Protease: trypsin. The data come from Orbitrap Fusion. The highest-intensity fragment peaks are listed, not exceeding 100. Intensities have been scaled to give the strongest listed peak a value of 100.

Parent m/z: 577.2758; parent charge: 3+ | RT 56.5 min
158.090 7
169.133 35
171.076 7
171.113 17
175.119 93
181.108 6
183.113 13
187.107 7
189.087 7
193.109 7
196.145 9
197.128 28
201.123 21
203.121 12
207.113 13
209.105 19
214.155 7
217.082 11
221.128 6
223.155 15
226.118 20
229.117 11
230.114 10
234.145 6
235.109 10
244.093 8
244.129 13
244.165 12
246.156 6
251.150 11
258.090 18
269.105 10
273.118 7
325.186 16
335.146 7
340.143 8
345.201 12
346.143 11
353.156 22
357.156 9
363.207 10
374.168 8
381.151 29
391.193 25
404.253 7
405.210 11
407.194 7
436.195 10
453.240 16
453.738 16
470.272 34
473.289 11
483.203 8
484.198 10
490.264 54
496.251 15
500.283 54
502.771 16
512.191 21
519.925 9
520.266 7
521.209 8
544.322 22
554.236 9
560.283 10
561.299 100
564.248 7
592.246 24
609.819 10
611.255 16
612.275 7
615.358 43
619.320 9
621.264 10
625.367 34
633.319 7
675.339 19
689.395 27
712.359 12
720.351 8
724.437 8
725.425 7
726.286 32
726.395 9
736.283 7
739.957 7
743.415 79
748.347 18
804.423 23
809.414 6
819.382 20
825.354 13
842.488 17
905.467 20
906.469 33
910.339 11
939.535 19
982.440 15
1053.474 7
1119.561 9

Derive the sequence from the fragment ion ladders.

The uncharged mass of the precursor at m/z 577.2758 (3+) is 1728.806 Da.

y series, read from the C-terminus, beginning at water plus a proton (19.018):
y1 175.119: +156.101 = R
y3 391.193: +216.074 = a gap that may be D + T, or E + S (this step gives no order)
y4 490.264: +99.071 = V
y5 561.299: +71.035 = A
y6 689.395: +128.096 = K
y7 804.423: +115.028 = D
y8 905.467: +101.044 = T
y10 1119.561: +214.094 = a gap that may be D + V (this step gives no order)
Remainder from the last y ion to MH+: 610.25 = an unassigned stretch

Here is the b series, read from the N-terminus and starting from a proton (1.007):
b? 244.093: +243.086 = a gap that may be D + Q, or E + N, or G + W (this step gives no order)
b? 381.151: +137.058 = H
b? 512.191: +131.040 = M
b? 611.255: +99.064 = V
b? 726.286: +115.031 = D
b? 825.354: +99.068 = V

So far the sequence reads <gap 243.086>HMVDVTDKAV<gap 216.074>R, with masses in place of the unread parts.

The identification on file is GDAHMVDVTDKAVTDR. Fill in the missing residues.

The gap of 243.086 is GDA, calculated 243.086.
The gap of 216.074 is TD, calculated 216.075.
Its calculated mass is 1728.810 Da, and the precursor gives 1728.806.

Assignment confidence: very strong, 99%
What each peak is:
175.119  y1
391.193  y3
490.264  y4
561.299  y5
689.395  y6
345.201  y6 2+
804.423  y7
905.467  y8
453.240  y8 2+
502.771  y9 2+
1119.561  y10
560.283  y10 2+
609.819  y11 2+
675.339  y12 2+
496.251  y13 3+
519.925  y14 3+
244.093  b3
381.151  b4
512.191  b5
611.255  b6
726.286  b7
825.354  b8
158.090  y1-NH3
273.118  y2-NH3
374.168  y3-NH3
612.275  b12-NH3 2+
353.156  a4
484.198  a5
340.143  internal AHM
346.143  internal MVD
483.203  internal HMVD
453.738  y8 2+ isotope
Probably mixed in: IDPDNGHAPPPDPIDR, 3+, precursor 575.94. Ions: b2 229.117, y4 500.283, y6 712.359, y7 809.414, y8 906.469